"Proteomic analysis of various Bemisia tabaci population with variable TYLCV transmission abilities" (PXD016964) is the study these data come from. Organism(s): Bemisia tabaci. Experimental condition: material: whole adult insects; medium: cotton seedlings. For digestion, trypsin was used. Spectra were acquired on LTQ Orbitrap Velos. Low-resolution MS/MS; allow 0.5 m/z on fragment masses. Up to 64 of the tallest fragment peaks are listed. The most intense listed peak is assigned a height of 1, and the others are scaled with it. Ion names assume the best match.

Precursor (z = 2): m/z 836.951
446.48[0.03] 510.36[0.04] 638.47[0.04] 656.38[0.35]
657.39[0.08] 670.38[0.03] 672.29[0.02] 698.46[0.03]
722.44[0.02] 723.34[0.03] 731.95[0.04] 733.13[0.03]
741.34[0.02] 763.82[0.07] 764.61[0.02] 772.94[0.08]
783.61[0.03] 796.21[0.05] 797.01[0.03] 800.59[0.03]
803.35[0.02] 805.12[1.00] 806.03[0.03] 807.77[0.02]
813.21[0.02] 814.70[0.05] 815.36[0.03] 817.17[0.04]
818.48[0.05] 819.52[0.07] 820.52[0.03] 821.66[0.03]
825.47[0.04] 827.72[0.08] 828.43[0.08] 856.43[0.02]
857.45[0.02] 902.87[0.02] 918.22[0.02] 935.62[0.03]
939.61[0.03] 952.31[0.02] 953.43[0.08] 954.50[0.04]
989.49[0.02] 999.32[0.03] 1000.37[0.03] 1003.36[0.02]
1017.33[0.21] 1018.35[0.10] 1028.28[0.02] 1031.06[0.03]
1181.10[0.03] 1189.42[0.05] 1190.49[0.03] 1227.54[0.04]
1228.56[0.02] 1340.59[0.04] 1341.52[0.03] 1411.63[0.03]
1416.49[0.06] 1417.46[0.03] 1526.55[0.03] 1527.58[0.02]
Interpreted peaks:
656.38: y6
856.43: y8 +SI
1003.36: y9 +M[Oxidation]
1189.42: y11 +GE
1416.49: y14 +GGL
772.94: y15++ +Q
670.38: b7
817.17: b8 +M[Oxidation]
1017.33: b10 +SI
1227.54: b12 +PL
1340.59: b13 +L
1411.63: b14 +A
999.32: b10-H2O
1000.37: b10-NH3
657.39: y6 M+1
1018.35: b10 M+1
1190.49: y11 M+1
1228.56: b12 M+1
1417.46: y14 M+1
Proposed sequence: KQGGLGEM[Oxidation]SIPLLADK
Chance of being right: 0.99
Modified residues: oxidation on M8
Formula: C72H125N19O24S
Monoisotopic mass: 1671.8866 Da
Share of listed intensity explained: 34%
Bond coverage: 9 of 15
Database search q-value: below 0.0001
Source protein: thioredoxin-dependent peroxiredoxin (BEMITA_LOCUS5093, A0A9P0CB07)
Protein's organism: Bemisia tabaci
Order taken from the database: G3-L5, G6-E7, S9-I10, P11-L12, D15-K16